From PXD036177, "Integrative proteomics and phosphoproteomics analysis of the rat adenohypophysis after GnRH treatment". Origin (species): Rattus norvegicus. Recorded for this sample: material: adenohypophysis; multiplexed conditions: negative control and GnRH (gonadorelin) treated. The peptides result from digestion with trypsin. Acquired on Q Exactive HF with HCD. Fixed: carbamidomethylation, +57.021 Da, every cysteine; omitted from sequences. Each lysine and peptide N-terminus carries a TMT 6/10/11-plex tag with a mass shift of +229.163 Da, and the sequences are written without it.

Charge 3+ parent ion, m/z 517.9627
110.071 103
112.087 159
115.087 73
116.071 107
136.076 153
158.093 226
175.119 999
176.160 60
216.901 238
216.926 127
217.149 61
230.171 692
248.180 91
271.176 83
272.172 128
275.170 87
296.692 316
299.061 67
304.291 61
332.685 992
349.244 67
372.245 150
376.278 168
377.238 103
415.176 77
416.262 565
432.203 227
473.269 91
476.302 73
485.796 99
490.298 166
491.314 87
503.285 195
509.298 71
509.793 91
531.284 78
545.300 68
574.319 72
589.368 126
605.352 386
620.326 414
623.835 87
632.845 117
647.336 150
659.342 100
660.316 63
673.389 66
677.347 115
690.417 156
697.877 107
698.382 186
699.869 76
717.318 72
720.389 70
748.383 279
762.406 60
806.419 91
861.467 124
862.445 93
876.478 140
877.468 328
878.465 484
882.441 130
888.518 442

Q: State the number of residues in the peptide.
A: Number of residues: 11.

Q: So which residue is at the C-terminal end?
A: Arginine [R].

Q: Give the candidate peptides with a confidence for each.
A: YRDPTTVTTLR
Match confidence: secure, 99%

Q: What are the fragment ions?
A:
175.119 → y1
332.685 → b3(2+)
230.171 → cleaved tag
888.518 → y8
158.093 → y1-NH3
490.298 → y4
112.087 → immonium R-NH3
690.417 → y6
136.076 → immonium Y
647.336 → b3-NH3
589.368 → y5
632.845 → b9(2+)
473.269 → y4-NH3
623.835 → b9-H2O(2+)
275.170 → b2(2+)
271.176 → y2-NH3
673.389 → y6-NH3

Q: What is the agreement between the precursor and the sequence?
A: The theoretical value, m/z 517.9613, yields a relative error of +2.8 ppm.

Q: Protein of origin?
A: Serine/threonine-protein phosphatase 2A 55 kDa regulatory subunit B alpha isoform (Ppp2r2a, P36876), residues 143 to 153.

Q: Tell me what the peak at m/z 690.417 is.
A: The annotation at m/z 690.417 is y6, which stands for the last 6 residues (TVTTLR), charge 1+.

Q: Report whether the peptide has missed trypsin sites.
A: The chain stayed uncut after R2, which makes 1.